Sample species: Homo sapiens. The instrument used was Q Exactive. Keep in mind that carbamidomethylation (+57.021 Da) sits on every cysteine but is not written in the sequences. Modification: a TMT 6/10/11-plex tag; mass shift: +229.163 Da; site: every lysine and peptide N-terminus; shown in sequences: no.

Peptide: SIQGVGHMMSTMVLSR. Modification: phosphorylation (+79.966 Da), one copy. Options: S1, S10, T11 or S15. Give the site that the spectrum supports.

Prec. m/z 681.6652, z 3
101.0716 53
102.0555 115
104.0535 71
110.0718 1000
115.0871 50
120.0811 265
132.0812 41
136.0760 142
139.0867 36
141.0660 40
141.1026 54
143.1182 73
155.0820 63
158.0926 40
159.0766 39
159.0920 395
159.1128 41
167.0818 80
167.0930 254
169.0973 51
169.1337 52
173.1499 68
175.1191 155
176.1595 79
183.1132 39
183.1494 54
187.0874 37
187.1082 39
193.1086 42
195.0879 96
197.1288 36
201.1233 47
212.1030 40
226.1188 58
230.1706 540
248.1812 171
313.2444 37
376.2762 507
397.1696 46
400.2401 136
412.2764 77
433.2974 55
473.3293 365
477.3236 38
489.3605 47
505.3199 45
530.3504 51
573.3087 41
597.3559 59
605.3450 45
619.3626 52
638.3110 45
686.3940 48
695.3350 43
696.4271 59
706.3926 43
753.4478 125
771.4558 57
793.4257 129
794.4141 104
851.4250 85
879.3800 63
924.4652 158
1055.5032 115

S(ph)IQGVGHMMSTMVLSR, modified at S1. The evidence from y7 at 793.4257, y8 at 924.4652 and y9 at 1055.5032 fits S1 and not S10. When tested against y7 at 793.4257, y8 at 924.4652 and y9 at 1055.5032, the placement at S1 holds and the placement at T11 does not. The modification must be on S1, not on S15, to fit y7 at 793.4257, y8 at 924.4652 and y9 at 1055.5032.

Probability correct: 0.99
Peak annotations: [(110.0718, "H immonium"), (230.1706, "whole tag"), (924.4652, "y8"), (175.1191, "y1"), (793.4257, "y7"), (753.4478, "b6-H3PO4"), (1055.5032, "y9"), (851.4250, "b6"), (412.2764, "b2-H3PO4"), (104.0535, "M immonium"), (696.4271, "b5-H3PO4"), (597.3559, "b4-H3PO4"), (101.0716, "Q immonium"), (397.1696, "b1"), (638.3110, "b3"), (605.3450, "y5"), (706.3926, "y6"), (695.3350, "b4"), (158.0926, "y1-NH3")]